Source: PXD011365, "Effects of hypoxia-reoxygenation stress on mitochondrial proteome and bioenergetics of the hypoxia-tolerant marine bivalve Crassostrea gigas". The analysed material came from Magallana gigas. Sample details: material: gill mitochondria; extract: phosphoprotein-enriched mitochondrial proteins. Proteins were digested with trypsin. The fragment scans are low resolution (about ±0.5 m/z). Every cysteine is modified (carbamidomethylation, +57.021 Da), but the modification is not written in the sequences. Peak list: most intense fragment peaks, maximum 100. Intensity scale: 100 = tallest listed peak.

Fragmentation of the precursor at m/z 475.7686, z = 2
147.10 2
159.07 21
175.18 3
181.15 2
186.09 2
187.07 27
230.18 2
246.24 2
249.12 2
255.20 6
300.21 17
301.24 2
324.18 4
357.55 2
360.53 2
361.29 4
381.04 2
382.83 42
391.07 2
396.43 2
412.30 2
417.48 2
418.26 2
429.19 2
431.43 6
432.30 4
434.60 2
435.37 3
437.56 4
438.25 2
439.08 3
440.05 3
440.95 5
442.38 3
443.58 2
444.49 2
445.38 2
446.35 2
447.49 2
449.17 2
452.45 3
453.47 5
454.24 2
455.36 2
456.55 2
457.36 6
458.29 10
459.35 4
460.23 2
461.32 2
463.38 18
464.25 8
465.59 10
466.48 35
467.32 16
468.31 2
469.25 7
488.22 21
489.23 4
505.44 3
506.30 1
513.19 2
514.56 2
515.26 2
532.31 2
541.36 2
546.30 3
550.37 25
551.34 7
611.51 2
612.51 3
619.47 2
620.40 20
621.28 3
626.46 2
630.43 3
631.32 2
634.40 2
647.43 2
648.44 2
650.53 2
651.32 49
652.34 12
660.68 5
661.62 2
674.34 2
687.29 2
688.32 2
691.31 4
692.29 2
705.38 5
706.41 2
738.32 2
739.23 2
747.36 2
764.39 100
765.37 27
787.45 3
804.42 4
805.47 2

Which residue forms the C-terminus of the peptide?
K, lysine.

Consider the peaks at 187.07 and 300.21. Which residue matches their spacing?
With a residue mass of 113.08, leucine or isoleucine (L/I) matches the gap of 113.14.

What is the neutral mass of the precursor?
Result 949.523 Da; calc: (m/z − 1.00728) × 2.

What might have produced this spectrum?
#1 SVIYGNAVK - 99%

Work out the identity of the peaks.
y7 764.39
y6 651.32
y7²⁺ 382.83
prec-H2O²⁺ 466.48
y7 13C 765.37
b2 187.07
a2 159.07
y5 488.22
b4 463.38
b3 300.21
y6 13C 652.34
b7 705.38
b8 804.42
y5 13C 489.23
b8-NH3 787.45
b7 13C 706.41
y2 246.24
y7-NH3 747.36
y1 147.10
b8 13C 805.47

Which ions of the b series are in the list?
b2, b3, b4, b7 and b8.

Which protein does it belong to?
Guanine nucleotide-binding protein subunit alpha-12 (CGI_10020412, K1RBW4), residues 67 to 75 (shared; other genes: 1).

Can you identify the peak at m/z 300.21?
The ion b3 gives the peak at m/z 300.21; it corresponds to the first 3 residues (SVI), charge 1+.

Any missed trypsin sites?
Missed sites: 0.